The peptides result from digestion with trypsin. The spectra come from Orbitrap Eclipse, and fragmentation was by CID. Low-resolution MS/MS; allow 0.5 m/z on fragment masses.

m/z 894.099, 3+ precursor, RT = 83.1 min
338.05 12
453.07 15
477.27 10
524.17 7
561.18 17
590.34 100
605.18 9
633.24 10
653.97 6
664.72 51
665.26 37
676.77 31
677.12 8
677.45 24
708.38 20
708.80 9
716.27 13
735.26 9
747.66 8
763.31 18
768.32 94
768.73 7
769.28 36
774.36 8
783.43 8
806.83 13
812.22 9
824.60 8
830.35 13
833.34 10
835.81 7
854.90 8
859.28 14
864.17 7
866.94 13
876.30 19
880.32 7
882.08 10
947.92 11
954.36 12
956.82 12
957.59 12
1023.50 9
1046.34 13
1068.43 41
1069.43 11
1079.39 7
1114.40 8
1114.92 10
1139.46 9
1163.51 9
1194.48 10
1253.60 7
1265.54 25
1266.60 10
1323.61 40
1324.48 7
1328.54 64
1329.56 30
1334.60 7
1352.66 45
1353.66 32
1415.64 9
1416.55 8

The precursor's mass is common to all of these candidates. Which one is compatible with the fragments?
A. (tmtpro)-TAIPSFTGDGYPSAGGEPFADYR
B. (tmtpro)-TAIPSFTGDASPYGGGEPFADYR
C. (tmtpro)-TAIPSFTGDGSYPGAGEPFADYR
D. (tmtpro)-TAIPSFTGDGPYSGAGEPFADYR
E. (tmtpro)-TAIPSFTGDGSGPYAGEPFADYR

Candidate B, (tmtpro)-TAIPSFTGDASPYGGGEPFADYR. The matched b and y ions number 14 for A, 20 for B, 13 for C, 13 for D and 13 for E.

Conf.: 99%
Peak identities:
  338.05 y2
  453.07 y3
  477.27 b2
  524.17 y4
  590.34 b3
  664.72 y12 2+
  676.77 b11 2+
  708.38 y13 2+
  768.32 y6
  774.36 b5
  806.83 b13 2+
  830.35 y16 2+
  854.90 b15-H2O 2+
  864.17 b15 2+
  947.92 b17-H2O 2+
  954.36 y8
  956.82 b17 2+
  1046.34 y20 2+
  1068.43 y10
  1069.43 y10 isotope
  1114.92 b20 2+
  1194.48 b9
  1253.60 b22 2+
  1265.54 b10
  1266.60 b10 isotope
  1328.54 y12
  1329.56 y12 isotope
  1334.60 b11-H2O
  1352.66 b11
  1353.66 b11 isotope
  1415.64 y13
  1416.55 y13 isotope